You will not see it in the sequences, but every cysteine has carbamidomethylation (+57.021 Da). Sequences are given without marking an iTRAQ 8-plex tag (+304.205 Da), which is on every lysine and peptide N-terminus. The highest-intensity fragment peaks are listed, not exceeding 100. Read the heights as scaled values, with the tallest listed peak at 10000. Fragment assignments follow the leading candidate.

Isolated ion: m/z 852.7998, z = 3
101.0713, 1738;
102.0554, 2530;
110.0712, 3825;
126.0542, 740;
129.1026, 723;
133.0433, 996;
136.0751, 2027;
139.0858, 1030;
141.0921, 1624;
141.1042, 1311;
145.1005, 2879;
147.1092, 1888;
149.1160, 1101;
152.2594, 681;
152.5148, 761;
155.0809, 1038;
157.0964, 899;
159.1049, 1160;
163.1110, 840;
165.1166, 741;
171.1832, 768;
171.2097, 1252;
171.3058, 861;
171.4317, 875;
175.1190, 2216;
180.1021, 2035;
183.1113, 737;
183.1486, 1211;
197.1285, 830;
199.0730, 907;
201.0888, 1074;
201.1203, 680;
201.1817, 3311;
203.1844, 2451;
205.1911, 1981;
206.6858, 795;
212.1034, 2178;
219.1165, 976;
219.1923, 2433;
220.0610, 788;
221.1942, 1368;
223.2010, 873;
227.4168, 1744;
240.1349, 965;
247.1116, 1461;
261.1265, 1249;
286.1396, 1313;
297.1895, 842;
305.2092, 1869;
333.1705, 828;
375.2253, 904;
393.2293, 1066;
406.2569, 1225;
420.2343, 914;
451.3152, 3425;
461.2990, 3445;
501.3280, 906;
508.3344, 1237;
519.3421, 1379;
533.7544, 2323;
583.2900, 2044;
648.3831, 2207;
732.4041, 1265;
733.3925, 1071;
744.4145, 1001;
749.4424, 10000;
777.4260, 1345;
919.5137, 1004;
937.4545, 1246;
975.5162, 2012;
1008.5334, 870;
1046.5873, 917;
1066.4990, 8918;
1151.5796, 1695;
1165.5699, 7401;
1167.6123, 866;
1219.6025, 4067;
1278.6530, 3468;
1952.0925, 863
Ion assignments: 451.32 = y1 +K; 508.33 = y2 +G; 749.44 = y5 +PGS; 375.23 = y5(2+); 406.26 = b1 +T; 519.34 = b2 +I; 648.38 = b3 +E; 777.43 = b4 +E; 937.45 = b5 +C; 1066.50 = b6 +E; 1165.57 = b7 +V; 1278.65 = b8 +I; 501.33 = b2-18; 102.06 = immonium E; 133.04 = immonium C(cam); 305.21 = intact tag
ID: TIEECEVILM[Oxidation]VGLPGSGK
Conf.: 0.99
Modifications: oxidation on M10; Formula: C97[13C]14H190N26[15N]2O35S2; Theoretical neutral mass: 2555.3800 Da; Precursor error: -1.0 ppm; Backbone bonds with an ion: 11 of 17; Measured neutral mass: 2555.378 Da; Residues the ladder does not order: L9-L13, P14-S16

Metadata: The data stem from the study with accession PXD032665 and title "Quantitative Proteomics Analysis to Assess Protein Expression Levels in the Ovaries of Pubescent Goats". Organism of origin: Capra hircus. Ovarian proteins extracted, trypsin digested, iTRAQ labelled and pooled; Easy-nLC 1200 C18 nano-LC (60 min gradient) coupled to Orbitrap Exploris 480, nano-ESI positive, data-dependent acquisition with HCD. Sample details: strain: Anhui white goat; material: ovary; itraq mix: prepubertal and pubertal ovaries. The proteins underwent trypsin digestion.